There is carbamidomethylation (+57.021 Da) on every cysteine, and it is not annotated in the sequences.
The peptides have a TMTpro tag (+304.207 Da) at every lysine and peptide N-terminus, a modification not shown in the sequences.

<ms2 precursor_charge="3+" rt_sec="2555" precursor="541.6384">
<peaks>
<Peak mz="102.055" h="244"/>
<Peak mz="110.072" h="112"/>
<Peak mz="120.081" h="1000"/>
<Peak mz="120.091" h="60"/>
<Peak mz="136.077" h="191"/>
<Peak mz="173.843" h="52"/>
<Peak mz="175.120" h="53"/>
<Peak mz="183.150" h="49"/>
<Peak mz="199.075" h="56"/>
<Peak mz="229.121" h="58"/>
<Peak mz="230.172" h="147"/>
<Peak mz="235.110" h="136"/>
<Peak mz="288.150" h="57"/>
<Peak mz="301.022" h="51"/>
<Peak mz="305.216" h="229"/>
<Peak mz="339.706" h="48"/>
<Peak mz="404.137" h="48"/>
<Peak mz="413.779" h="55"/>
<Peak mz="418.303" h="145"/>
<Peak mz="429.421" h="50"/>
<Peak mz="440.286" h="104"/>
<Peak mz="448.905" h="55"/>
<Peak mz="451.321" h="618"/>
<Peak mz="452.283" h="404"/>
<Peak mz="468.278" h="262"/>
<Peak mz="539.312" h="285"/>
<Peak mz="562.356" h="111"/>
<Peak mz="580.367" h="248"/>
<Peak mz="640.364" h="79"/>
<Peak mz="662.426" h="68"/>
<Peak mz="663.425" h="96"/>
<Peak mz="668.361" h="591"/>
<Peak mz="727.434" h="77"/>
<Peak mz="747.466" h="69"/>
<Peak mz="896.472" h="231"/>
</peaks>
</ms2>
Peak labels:
451.321: y1
580.367: y2
727.434: y3
468.278: b1
539.312: b2
668.361: b3
896.472: b5
562.356: y2-18
440.286: a1
640.364: a3
229.121: internal LD
102.055: immonium E
120.081: immonium F
136.077: immonium Y
305.216: tag ion
Rank 1: YAELDFEK
Assignment confidence: 99%
Formula: C63[13C]14H117N11[15N]4O22
Precursor mass error: +5.2 ppm
Share of listed intensity explained: 70%
Backbone bonds with an ion: 6 of 7
Protein: Adhesion G protein-coupled receptor B1 (Adgrb1, Q3UHD1)
Residues: 1475-1482
Protein's organism: Mus musculus

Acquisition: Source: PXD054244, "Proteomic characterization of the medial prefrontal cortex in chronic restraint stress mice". The sample was taken from Mus musculus. Protease: trypsin. Spectrometer: Orbitrap Fusion Lumos.